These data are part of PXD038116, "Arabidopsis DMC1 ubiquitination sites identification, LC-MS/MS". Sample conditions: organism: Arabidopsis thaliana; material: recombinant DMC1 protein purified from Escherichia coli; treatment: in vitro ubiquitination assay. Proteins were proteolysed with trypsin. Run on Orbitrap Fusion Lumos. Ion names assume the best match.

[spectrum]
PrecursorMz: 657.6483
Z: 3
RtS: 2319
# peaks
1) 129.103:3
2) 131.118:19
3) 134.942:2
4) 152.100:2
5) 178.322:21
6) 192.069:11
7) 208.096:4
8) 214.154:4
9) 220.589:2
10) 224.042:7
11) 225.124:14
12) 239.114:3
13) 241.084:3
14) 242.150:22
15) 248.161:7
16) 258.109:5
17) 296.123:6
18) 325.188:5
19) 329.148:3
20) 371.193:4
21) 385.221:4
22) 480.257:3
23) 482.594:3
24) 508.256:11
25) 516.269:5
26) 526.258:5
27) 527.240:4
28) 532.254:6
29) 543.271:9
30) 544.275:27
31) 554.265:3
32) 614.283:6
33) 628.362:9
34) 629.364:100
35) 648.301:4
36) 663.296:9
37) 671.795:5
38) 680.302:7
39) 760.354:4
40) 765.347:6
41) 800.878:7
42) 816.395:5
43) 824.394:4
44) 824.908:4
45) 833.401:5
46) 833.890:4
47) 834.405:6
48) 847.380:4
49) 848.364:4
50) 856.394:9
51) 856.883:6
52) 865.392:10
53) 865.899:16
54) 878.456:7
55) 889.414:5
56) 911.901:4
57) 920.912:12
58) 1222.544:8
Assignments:
| m/z | ion |
|---|---|
| 248.161 | y2 |
| 385.221 | y3 |
| 532.254 | y4 |
| 663.296 | y5 |
| 833.401 | y7 |
| 1222.544 | y10 |
| 680.302 | y11++ |
| 765.347 | y13++ |
| 800.878 | y14++ |
| 865.392 | y15++ |
| 242.150 | b2 |
| 371.193 | b3 |
| 129.103 | y1-H2O |
| 648.301 | y11-CH4SO++ |
| 671.795 | y11-NH3++ |
| 856.394 | y15-H2O++ |
| 856.883 | y15-NH3++ |
| 920.912 | y16-NH3++ |
| 225.124 | b2-NH3 |
| 214.154 | a2 |
| 258.109 | int EAG |
| 329.148 | int QEA |
| 865.899 | y15++ isotope |
Assignment: LQEAGIHTC[+71.0371]NGLMM[+15.9949]HTK, probability 80% or LQEAGIHTC[+71.0371]NGLM[+15.9949]MHTK, probability 20%